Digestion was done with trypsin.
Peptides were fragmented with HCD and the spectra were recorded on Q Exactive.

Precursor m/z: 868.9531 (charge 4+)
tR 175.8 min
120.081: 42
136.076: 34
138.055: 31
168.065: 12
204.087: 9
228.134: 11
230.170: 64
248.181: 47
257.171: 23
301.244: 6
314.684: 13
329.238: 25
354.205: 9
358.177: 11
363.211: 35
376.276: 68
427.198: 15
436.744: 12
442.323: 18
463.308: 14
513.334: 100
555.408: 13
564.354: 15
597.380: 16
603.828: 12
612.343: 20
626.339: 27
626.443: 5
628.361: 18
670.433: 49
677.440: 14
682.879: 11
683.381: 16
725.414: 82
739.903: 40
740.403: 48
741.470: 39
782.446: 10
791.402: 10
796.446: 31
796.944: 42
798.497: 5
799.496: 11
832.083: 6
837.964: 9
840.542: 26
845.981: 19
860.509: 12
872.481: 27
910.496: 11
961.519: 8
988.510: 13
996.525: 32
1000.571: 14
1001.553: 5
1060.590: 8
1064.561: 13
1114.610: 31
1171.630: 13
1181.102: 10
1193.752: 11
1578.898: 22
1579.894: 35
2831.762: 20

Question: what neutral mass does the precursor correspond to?
3471.783 Da = 4 × (m/z − 1.00728).

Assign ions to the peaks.
y1 = 376.276, y2 = 513.334, y2++ = 257.171, y3 = 628.361, y3++ = 314.684, y4 = 725.414, y4++ = 363.211, y5 = 872.481, y5++ = 436.744, y8 = 1171.630, b1 = 329.238, b2 = 442.323, b3 = 555.408, b4 = 670.433, b5 = 741.470, b6 = 840.542, b7 = 1000.571, b8 = 1114.610, b9++ = 626.339, b10++ = 682.879, b11++ = 739.903, b12++ = 796.446, b13++ = 845.981, b14++ = 910.496, b16++ = 996.525, y4-H2O++ = 354.205, a1 = 301.244, int LN = 228.134, immonium F = 120.081, immonium Y = 136.076, whole tag = 230.170, b10++ 13C = 683.381, b11++ 13C = 740.403, b12++ 13C = 796.944

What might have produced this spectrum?
[+229.1629]-VLLDAVC[+57.0215]NHLNLVEGDYFGLEFPDHK[+229.1629] (prob. 99%)

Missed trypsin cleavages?
No.

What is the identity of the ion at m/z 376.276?
The annotation at m/z 376.276 is y1, which stands for the last residue (K), charge 1+.

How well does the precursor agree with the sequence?
Calculation gives m/z 868.9548, hence an error of -2.0 ppm.

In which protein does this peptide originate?
FERM, ARHGEF and pleckstrin domain-containing protein 1 (FARP1, Q9Y4F1), residues 64 to 89.